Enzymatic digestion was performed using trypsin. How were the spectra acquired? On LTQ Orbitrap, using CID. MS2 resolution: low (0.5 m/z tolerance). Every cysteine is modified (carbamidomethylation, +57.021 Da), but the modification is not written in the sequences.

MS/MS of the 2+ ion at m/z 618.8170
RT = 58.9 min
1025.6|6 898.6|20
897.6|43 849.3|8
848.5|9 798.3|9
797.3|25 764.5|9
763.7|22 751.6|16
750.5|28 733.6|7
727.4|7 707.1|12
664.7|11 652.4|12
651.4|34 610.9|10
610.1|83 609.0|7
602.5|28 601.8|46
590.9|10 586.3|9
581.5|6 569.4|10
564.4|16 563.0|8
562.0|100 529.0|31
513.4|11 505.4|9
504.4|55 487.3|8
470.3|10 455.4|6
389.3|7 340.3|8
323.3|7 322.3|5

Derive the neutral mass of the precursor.
The value is 1235.619 Da, the product of (m/z − 1.00728) and 2.

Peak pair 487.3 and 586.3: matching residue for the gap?
With a residue mass of 99.1, valine (V) matches the gap of 99.0.

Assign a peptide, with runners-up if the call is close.
  NPQFVFDIEK (very high, 99%)

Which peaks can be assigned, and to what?
322.3: b3-H2O, 323.3: b3-NH3, 340.3: b3, 389.3: y3, 470.3: b4-NH3, 487.3: b4, 504.4: y4, 505.4: y4 isotope, 513.4: y8 2+, 562.0: y9 2+, 569.4: b5-NH3, 586.3: b5, 610.1: p-H2O 2+, 651.4: y5, 652.4: y5 isotope, 750.5: y6, 751.6: y6 isotope, 848.5: b7, 897.6: y7, 898.6: y7 isotope, 1025.6: y8

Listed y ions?
y3, y4, y5, y6, y7, y8 and y9.

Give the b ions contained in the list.
b3, b4, b5 and b7.

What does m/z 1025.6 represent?
m/z 1025.6 corresponds to y8, i.e. the last 8 residues (QFVFDIEK), charge 1+.

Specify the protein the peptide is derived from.
Plexin-D1 (Plxnd1, Q3UH93), residues 1778 to 1787.